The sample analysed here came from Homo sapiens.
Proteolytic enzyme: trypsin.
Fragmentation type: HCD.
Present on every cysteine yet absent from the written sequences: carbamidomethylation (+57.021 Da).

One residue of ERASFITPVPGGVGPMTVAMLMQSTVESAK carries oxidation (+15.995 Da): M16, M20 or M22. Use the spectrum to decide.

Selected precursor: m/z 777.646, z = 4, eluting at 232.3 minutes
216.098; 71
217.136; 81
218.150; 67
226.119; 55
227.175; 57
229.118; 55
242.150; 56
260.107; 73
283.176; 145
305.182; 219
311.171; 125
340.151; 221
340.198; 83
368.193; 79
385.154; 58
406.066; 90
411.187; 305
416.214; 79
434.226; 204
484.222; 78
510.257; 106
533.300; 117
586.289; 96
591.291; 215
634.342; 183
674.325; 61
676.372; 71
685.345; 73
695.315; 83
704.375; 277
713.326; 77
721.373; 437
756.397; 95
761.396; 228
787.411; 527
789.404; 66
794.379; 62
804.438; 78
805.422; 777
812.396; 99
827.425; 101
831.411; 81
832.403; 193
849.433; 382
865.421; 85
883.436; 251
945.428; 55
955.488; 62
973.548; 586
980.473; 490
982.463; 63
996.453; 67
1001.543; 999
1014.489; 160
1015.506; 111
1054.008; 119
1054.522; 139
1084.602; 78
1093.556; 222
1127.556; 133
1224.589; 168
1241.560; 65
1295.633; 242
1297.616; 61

The modification is located at M16, i.e. ERASFITPVPGGVGPM(ox)TVAMLMQSTVESAK. The modification must be on M16, not on M20, to fit y11 at 1224.589 and y12 at 1295.633. There is a fit between y9 at 980.473, y10 at 1093.556 and y12 at 1295.633 and M16, and none between y9 at 980.473, y10 at 1093.556 and y12 at 1295.633 and M22.

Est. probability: 98%
Ion assignments:
- 1001.54: b9
- 805.42: b7
- 973.55: a9
- 787.41: b7-H2O
- 980.47: y9
- 721.37: y7
- 849.43: y8
- 704.38: b6
- 1295.63: y12
- 1093.56: y10
- 305.18: y3
- 591.29: b5
- 434.23: y4
- 832.40: y8-NH3
- 634.34: y6
- 1224.59: y11
- 311.17: VPGG internal
- 1054.01: y21++
- 533.30: y5
- 416.21: y4-H2O
- 368.19: PGGVG internal
- 260.11: MQ internal
- 216.10: QS internal
- 218.15: y2
- 229.12: VE internal